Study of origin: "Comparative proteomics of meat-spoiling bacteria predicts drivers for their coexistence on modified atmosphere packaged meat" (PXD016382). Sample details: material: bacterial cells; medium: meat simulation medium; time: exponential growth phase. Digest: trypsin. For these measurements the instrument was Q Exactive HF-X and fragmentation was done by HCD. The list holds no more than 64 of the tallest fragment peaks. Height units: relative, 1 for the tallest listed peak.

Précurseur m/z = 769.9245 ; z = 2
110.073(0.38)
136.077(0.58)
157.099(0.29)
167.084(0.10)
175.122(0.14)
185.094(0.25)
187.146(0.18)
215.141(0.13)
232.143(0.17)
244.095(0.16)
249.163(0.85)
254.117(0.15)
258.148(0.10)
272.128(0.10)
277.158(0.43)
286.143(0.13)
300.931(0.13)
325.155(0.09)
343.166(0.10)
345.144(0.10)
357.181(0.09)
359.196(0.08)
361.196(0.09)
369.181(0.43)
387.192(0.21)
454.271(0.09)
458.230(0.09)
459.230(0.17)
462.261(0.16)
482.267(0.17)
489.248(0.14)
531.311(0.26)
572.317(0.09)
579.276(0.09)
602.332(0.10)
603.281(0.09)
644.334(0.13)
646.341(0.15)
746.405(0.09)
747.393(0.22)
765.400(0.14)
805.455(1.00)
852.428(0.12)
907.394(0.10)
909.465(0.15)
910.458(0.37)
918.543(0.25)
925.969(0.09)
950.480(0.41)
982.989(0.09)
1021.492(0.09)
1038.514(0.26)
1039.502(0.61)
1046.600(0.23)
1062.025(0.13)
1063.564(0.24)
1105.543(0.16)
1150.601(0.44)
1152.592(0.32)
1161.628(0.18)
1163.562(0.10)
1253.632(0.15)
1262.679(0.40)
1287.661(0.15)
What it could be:
* IYTDGALPFVDLSK (90%)
Elemental formula: C72H111N15O22
Calculated monoisotopic mass: 1537.8028 Da
Observed mass: 1537.834 Da
Order taken from the database: I1-Y2, G5-A6, P8-V10, D11-K14
Fragment matches: [(462.261, "y4"), (805.455, "y7"), (918.543, "y8"), (1046.600, "y10"), (1161.628, "y11"), (1262.679, "y12"), (277.158, "b2"), (572.317, "y11-H2O 2+"), (603.281, "b6-H2O"), (249.163, "a2"), (244.095, "internal DGA"), (345.144, "internal TDGA"), (357.181, "internal DGAL"), (459.230, "internal PFVD"), (136.077, "immonium Y")]